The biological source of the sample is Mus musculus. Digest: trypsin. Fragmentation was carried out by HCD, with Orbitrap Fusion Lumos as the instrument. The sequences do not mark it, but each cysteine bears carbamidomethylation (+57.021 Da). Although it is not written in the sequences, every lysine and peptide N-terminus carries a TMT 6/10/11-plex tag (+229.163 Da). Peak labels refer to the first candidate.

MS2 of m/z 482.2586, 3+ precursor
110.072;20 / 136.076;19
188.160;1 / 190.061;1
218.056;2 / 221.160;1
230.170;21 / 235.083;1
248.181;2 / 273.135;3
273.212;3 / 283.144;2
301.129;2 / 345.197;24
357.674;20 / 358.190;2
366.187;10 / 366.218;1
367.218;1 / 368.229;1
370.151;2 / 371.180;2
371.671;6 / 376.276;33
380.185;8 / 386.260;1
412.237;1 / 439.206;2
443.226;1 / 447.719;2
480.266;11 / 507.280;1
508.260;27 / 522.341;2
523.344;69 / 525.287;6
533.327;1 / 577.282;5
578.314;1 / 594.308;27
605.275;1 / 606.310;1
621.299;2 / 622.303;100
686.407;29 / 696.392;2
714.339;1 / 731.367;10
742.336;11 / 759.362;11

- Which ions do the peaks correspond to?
  y1 +K (376.276), y2 +F (523.344), y3 +Y (686.407), y4(2+) +H (412.237), b1 +D (345.197), b2 +Y (508.260), b3 +N (622.303), b4 +H (759.362), b4(2+) (380.185), b3-NH3 (605.275), b4-NH3 (742.336), b4-H2O(2+) (371.180), b4-NH3(2+) (371.671), a2 (480.266), a3 (594.308), a4 (731.367), int HY-CO (273.135), int HY (301.129), imm(H) (110.072), imm(Y) (136.076), whole tag (230.170)

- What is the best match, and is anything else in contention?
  {"DYNHYFK": "99%"}

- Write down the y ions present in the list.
  y1, y2, y3 and y4.